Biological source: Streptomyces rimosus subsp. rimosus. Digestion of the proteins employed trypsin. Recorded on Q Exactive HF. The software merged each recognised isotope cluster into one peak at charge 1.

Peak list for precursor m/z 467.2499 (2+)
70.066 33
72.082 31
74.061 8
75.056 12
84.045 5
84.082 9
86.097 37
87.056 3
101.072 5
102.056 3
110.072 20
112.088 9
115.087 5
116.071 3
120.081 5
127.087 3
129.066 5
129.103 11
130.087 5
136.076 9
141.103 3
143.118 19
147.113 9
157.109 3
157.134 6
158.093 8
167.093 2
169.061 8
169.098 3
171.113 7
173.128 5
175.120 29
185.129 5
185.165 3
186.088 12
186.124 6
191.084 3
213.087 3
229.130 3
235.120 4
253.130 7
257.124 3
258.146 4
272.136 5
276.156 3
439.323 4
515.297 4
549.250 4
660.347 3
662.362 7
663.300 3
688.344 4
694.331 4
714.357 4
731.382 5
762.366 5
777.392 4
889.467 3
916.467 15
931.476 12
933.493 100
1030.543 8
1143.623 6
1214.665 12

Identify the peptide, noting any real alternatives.
RDFPTAAR - 99%

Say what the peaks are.
70.066 P immonium, 74.061 T immonium, 112.088 R-NH3 immonium, 120.081 F immonium, 157.109 y1-H2O+, 158.093 y1-NH3+, 175.120 y1+, 229.130 y2-NH3+, 272.136 b2+, 515.297 y5+, 660.347 a6+, 662.362 y6+, 688.344 b6+, 777.392 y7+, 933.493 precursor+

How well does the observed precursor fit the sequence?
m/z calculated: 467.2487. Resulting error: +2.6 ppm.

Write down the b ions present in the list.
b2 and b6.

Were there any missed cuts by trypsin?
1: after R1.